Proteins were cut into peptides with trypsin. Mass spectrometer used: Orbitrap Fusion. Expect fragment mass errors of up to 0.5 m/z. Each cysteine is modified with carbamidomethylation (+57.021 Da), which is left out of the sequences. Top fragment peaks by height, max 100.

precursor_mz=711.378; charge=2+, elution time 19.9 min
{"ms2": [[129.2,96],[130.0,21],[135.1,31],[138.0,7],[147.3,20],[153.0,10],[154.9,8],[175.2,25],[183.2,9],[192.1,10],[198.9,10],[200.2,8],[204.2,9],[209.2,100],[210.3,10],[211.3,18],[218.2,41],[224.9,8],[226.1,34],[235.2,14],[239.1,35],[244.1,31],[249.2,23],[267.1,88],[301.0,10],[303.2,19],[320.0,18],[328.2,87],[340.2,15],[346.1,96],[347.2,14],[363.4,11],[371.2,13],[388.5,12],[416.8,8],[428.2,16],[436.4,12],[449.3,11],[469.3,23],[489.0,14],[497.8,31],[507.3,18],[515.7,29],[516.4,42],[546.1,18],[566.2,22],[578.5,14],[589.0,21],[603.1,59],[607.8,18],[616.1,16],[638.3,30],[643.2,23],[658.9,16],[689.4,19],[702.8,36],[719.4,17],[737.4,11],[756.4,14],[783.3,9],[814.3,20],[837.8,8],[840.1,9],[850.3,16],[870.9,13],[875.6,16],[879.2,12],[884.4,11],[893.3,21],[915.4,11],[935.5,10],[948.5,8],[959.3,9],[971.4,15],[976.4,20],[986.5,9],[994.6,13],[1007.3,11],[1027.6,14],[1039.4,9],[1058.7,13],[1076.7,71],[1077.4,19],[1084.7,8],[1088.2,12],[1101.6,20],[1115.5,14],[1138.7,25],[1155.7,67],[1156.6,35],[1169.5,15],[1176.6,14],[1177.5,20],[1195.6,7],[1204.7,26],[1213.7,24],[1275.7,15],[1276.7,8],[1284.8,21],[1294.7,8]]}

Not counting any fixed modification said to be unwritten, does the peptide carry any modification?
No, nothing to report.

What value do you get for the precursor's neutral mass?
It comes to 1420.741 Da, via (m/z − 1.00728) × 2.

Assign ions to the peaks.
m/z 129.2: y1-H2O
m/z 267.1: b2
m/z 1155.7: y12
m/z 603.1: b12 2+
m/z 218.2: y2
m/z 702.8: p-H2O 2+
m/z 239.1: a2
m/z 1156.6: y12 iso1
m/z 497.8: b10 2+
m/z 638.3: b13 2+
m/z 1204.7: b12
m/z 1138.7: y12-NH3
m/z 249.2: b2-H2O
m/z 1284.8: y13
m/z 428.2: y4
m/z 1275.7: b13
m/z 1027.6: y10
m/z 578.5: y12 2+
m/z 994.6: b10
m/z 1276.7: b13 iso1
m/z 1084.7: y11
m/z 200.2: y2-H2O

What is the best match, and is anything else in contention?
HEAGGRPTTSPIAK [firm, 99%]

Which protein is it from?
Glycine/D-amino acid oxidase (MSMEG_6471, A0R696), residues 456 to 469; number of other genes with the same peptide: 1.

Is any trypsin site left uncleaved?
No missed cleavages.

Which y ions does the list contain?
y2, y4, y10, y11, y12 and y13.